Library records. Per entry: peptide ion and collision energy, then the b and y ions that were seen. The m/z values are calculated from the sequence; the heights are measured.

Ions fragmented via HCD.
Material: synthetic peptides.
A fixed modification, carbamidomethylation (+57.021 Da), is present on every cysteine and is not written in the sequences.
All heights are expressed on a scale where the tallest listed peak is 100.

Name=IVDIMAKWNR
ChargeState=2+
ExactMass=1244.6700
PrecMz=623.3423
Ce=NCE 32
175.119: 15 "y1";
213.160: 26 "b2";
289.162: 6 "y2";
328.187: 68 "b3";
403.211: 13 "y6 2+";
441.271: 11 "b4";
459.753: 24 "y7 2+";
475.241: 25 "y3";
517.266: 38 "y8 2+";
566.800: 35 "y9 2+";
572.311: 4 "b5";
603.336: 24 "y4";
674.373: 61 "y5";
805.414: 79 "y6";
918.498: 23 "y7";
1033.525: 100 "y8";
1132.593: 11 "y9"

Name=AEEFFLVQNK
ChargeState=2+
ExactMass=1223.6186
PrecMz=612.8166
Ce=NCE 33
147.113: 21 "y1";
201.087: 100 "b2";
261.156: 6 "y2";
330.130: 54 "b3";
374.721: 4 "y6 2+";
448.255: 16 "y7 2+";
477.198: 18 "b4";
512.777: 25 "y8 2+";
577.298: 12 "y9 2+";
748.435: 36 "y6";
895.504: 26 "y7";
1024.546: 22 "y8";
1078.520: 3 "b9"

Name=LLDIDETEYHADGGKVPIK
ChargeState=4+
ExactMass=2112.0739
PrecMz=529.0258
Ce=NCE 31
147.113: 11 "y1";
227.175: 25 "b2";
260.197: 3 "y2";
342.202: 15 "b3";
349.732: 6 "y7 2+";
357.250: 46 "y3";
442.764: 2 "y9 2+";
456.318: 5 "y4";
472.249: 2 "y13 3+";
511.293: 14 "y10 2+";
591.300: 3 "y16 3+";
592.825: 15 "y11 2+";
657.346: 11 "y12 2+";
698.456: 6 "y7";
707.870: 32 "y13 2+";
772.391: 22 "y14 2+";
813.483: 6 "y8";
829.905: 100 "y15 2+";
884.520: 11 "y9";
886.447: 9 "y16 2+";
943.960: 8 "y17 2+";
1021.579: 6 "y10";
1184.642: 2 "y11"